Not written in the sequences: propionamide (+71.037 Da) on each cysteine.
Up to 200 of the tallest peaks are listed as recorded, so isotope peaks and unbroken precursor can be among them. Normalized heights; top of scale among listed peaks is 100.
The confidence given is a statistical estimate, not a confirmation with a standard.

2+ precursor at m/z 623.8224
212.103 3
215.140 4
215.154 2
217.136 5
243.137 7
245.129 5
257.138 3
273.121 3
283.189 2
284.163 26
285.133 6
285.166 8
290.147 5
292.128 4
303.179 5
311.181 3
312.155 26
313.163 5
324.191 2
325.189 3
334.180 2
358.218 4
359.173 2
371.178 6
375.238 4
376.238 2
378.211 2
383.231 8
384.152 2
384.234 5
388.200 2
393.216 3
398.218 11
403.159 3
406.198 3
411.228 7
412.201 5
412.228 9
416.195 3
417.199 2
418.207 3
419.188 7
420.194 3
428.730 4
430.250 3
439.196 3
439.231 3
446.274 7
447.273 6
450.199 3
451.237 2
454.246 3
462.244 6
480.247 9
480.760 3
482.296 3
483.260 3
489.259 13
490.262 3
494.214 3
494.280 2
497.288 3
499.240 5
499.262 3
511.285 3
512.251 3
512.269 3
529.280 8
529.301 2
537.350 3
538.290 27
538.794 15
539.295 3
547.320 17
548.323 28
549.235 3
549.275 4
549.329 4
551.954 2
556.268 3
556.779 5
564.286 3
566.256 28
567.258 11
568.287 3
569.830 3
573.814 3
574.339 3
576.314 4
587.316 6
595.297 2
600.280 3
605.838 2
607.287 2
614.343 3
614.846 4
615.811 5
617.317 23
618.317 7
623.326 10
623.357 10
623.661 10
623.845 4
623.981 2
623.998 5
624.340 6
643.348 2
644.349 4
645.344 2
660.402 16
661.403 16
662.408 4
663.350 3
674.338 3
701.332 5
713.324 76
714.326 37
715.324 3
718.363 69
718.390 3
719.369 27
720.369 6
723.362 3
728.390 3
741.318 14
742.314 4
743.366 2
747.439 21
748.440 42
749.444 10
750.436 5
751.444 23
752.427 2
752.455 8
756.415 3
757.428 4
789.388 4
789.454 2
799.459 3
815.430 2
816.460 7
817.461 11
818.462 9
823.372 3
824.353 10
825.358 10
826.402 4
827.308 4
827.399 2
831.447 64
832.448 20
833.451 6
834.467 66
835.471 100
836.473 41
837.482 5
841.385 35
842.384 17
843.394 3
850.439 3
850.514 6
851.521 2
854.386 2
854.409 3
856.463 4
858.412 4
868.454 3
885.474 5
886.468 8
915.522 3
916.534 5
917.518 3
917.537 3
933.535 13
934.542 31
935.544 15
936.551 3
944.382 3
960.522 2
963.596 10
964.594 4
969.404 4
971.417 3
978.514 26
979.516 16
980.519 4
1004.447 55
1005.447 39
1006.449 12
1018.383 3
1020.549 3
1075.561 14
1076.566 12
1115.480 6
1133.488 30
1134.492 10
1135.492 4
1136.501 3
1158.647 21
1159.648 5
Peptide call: GNPFLTQWQR
Confidence: 0.99
PTMs: none; Elemental formula: C57H83N17O15; Calculated mass: 1245.6255 Da; Precursor error: +3.8 ppm; Intensity explained: 21%; Cleavages seen: 7 of 9; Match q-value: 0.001; Measured neutral mass: 1245.630 Da; Order not fixed by the main ion series: G1-N2, Q9-R10
Peak labels: 718.363 -> y(5), 831.447 -> y(6), 719.369 -> y(5) M+1, 538.290 -> y(8)^2, 978.514 -> y(7), 617.317 -> y(4), 832.448 -> y(6) M+1, 979.516 -> y(7) M+1, 538.794 -> y(8)^2 M+1, 1075.561 -> y(8), 489.259 -> y(3), 1076.566 -> y(8) M+1, 529.280 -> b(5), 285.166 -> y(2)-18, 618.317 -> y(4) M+1, 833.451 -> y(6) M+2, 720.369 -> y(5) M+2, 701.332 -> y(5)-17, 303.179 -> y(2), 980.519 -> y(7) M+2, 490.262 -> y(3) M+1, 539.295 -> y(8)^2 M+2, 512.251 -> b(5)-17, 416.195 -> b(4), 480.760 -> y(7)-18^2, 388.200 -> a(4), 359.173 -> int(NPF)

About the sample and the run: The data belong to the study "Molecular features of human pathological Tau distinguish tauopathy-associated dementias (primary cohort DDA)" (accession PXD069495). The sample was sourced from Homo sapiens. Recorded for this sample: material: cerebral cortex; clinical group: chronic traumatic encephalopathy; extract: sarkosyl-insoluble fraction. Protein cleavage by trypsin. The instrument in this experiment was timsTOF Pro.